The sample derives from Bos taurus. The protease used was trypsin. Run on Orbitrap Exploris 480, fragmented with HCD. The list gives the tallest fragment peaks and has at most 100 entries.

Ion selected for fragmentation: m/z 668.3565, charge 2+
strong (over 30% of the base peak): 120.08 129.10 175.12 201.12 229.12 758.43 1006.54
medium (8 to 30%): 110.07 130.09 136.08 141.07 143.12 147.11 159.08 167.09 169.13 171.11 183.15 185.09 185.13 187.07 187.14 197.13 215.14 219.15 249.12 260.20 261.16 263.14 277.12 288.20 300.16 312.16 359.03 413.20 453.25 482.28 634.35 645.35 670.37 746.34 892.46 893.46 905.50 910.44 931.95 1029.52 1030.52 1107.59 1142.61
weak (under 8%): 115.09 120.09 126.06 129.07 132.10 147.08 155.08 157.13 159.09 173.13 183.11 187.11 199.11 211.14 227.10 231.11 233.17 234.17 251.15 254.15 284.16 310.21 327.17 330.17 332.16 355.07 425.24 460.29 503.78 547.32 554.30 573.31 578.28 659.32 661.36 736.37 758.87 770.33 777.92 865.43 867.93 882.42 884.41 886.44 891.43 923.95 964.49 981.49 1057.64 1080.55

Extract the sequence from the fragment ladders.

For the precursor at m/z 668.3565 in charge state 2+, the neutral mass is 1334.698 Da.

y series, read from the C-terminus, beginning at water plus a proton (19.018):
y1 175.12: +156.10 = R
y2 288.20: +113.08 = L/I
y3 482.28: +194.08 = H(+57.02)
y4 645.35: +163.07 = Y
y5 758.43: +113.08 = L/I
y6 905.50: +147.07 = F
y7 1006.54: +101.04 = T
y8 1107.59: +101.05 = T
From the last y ion up to MH+: 228.12 = a mass that would fit D + L/I, or E + V

Beginning at a proton (1.007), read the b ions from the N-terminus:
b2 229.12: +228.11 = a mass that would fit D + L/I, or E + V, or M + P
b3 330.17: +101.05 = T
b5 578.28: +248.11 = a mass that would fit F + T

Together the steps give (228.11 Da)TTFLYH[Carbamidomethyl]LR, with each open stretch written as its mass. Read L as L or I.

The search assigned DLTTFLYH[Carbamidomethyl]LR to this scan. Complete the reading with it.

228.11: DL, 228.111 by calculation
The whole peptide comes to 1334.698 Da, against 1334.698 measured.

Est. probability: 90%
Interpreted peaks: 110.07 [imm. H]; 120.08 [imm. F]; 136.08 [imm. Y]; 175.12 [y1]; 187.14 [internal-LT-CO]; 197.13 [internal-LT-H2O]; 201.12 [a2]; 215.14 [internal-LT]; 229.12 [b2]; 231.11 [internal-TF-H2O]; 233.17 [internal-FL-CO]; 249.12 [internal-TF]; 261.16 [internal-FL]; 288.20 [y2]; 312.16 [b3-H2O]; 330.17 [b3]; 413.20 [b4-H2O]; 453.25 [y6++]; 482.28 [y3]; 503.78 [y7++]; 554.30 [y8++]; 578.28 [b5]; 645.35 [y4]; 758.43 [y5]; 905.50 [y6]; 1006.54 [y7]; 1107.59 [y8]